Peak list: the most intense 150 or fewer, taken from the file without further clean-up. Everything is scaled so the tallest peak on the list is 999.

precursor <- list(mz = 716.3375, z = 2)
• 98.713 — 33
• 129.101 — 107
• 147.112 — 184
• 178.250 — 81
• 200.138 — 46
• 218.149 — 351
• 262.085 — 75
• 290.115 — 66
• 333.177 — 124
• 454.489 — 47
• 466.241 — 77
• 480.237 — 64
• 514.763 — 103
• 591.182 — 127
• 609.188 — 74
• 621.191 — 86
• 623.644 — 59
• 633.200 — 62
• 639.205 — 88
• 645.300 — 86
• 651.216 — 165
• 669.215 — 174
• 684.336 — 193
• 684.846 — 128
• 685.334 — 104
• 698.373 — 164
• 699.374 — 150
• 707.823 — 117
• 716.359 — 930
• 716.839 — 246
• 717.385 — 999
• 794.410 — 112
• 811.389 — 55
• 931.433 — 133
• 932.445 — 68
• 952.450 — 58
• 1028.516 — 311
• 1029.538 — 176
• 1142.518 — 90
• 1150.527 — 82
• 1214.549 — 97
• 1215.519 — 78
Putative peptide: AAM[Oxidation]NPHNTVFDAK - 99%
Chemical formula: C61H94N18O20S
Calculated mass: 1430.6612 Da
Precursor error: -0.6 ppm
Share of listed intensity explained: 33%
Annotated peaks:
y1	147.112
y2	218.149
y3	333.177
y4	480.237
y7	794.410
y8^2	466.241
y9	1028.516
y9^2	514.763
y11^2	645.300
b3	290.115
b11	1214.549
y1-18	129.101
y2-18	200.138
b11-64	1150.527
prec-64^2	684.336
prec-17^2	707.823
int(M[Oxidation]N)	262.085

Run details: Sample details: organism: Saccharomyces cerevisiae. Enzyme: trypsin. Fragmented using HCD.